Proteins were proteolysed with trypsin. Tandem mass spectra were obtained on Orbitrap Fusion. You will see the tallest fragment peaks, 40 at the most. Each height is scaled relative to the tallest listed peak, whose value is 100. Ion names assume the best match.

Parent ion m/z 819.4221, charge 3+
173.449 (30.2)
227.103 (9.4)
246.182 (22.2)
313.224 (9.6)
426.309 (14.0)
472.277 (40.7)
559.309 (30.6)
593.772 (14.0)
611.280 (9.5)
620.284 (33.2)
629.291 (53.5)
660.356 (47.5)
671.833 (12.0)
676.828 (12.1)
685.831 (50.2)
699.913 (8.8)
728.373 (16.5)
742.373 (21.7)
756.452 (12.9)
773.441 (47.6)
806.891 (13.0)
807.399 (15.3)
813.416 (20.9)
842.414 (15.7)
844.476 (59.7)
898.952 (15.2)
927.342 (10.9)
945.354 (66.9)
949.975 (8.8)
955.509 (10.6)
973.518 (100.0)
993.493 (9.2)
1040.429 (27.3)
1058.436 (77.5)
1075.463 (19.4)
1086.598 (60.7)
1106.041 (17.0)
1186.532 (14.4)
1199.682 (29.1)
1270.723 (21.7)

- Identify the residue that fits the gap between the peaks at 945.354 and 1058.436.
  The gap is 113.082, which matches leucine or isoleucine (L/I), residue mass 113.084.

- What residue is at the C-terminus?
  K (lysine).

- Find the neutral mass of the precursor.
  Taking the proton mass 1.00728 off the m/z and then multiplying by 3 gives 2455.244 Da.

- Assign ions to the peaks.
  246.182 (y2), 472.277 (y4), 559.309 (y5), 660.356 (y6), 773.441 (y7), 844.476 (y8), 973.518 (y9), 1086.598 (y10), 1199.682 (y11), 1270.723 (y12), 699.913 (y13++), 756.452 (y14++), 945.354 (b8), 1058.436 (b9), 1186.532 (b10), 593.772 (b10++), 629.291 (b11++), 685.831 (b12++), 742.373 (b13++), 806.891 (b14++), 842.414 (b15++), 898.952 (b16++), 1106.041 (b20++), 955.509 (y9-H2O), 927.342 (b8-H2O), 1040.429 (b9-H2O), 620.284 (b11-H2O++), 676.828 (b12-H2O++), 813.416 (p-H2O+++), 227.103 (int. PE), 313.224 (int. IKA), 426.309 (int. IKAL), 807.399 (b14++ M+1)

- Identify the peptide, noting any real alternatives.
  EGDENREDIKALIEALTSPEVK, very high

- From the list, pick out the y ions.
  y2, y4, y5, y6, y7, y8, y9, y10, y11, y12, y13 and y14.

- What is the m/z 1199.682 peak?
  m/z 1199.682 = y11; the last 11 residues (LIEALTSPEVK), charge 1+.

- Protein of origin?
  NLPA lipoprotein (CLOSTASPAR_03653, C0D313, [Clostridium] asparagiforme), residues 270 to 291.